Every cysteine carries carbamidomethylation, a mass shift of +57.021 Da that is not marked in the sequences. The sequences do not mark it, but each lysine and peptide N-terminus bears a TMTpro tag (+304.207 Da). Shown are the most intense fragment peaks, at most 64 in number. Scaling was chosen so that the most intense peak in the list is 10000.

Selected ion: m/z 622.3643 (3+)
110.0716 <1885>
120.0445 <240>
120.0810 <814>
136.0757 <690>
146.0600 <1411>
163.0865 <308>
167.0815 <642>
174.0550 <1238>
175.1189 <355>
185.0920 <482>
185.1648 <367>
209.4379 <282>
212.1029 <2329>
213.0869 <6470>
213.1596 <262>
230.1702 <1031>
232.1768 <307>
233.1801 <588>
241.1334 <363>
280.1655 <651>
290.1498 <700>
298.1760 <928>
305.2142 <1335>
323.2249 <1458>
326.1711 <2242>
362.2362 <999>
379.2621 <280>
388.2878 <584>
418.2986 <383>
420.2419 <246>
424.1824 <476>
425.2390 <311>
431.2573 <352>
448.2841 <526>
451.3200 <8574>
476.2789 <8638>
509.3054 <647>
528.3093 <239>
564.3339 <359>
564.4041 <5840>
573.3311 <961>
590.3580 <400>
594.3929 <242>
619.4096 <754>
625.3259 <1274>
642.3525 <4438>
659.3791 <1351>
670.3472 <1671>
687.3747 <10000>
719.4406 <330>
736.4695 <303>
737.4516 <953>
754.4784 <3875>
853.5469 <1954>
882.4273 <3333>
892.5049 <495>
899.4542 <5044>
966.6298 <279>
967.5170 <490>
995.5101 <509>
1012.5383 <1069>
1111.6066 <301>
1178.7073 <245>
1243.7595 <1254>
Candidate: GNPNPDIVW[Trp->Kynurenin]LK
Assignment confidence: very likely
Modifications: oxidation to kynurenine on W9 | Molecular formula: C73[13C]14H139N17[15N]4O23 | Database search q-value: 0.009 | Neutral mass: 1864.071 Da
Peak labels: 185.0920 [int(PD-CO)], 185.1648 [int(IV-CO)], 212.1029 [int(NP)], 213.0869 [int(PD)], 213.1596 [int(IV)], 290.1498 [int(VW[Trp->Kynurenin])], 305.2142 [whole tag], 326.1711 [int(PDI)], 362.2362 [b1], 424.1824 [int(PNPD)], 425.2390 [int(PDIV)], 448.2841 [a2], 451.3200 [y1], 476.2789 [b2], 564.4041 [y2], 573.3311 [b3], 659.3791 [a4], 670.3472 [b4-NH3], 687.3747 [b4], 736.4695 [y3-H2O], 737.4516 [y3-NH3], 754.4784 [y3], 853.5469 [y4], 882.4273 [b6-NH3], 899.4542 [b6], 966.6298 [y5], 995.5101 [b7-NH3], 1012.5383 [b7], 1111.6066 [b8], 1178.7073 [y7]

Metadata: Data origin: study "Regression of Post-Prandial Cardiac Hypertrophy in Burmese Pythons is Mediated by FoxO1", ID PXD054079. Source species: Python bivittatus. The sample: material: heart ventricle tissue; mixed: pooled feeding timepoints (TMT multiplex). The proteins had been digested by trypsin. The instrument in this experiment was Q Exactive HF-X. Where isotope peaks gave a fragment's charge, it was converted to its singly charged m/z.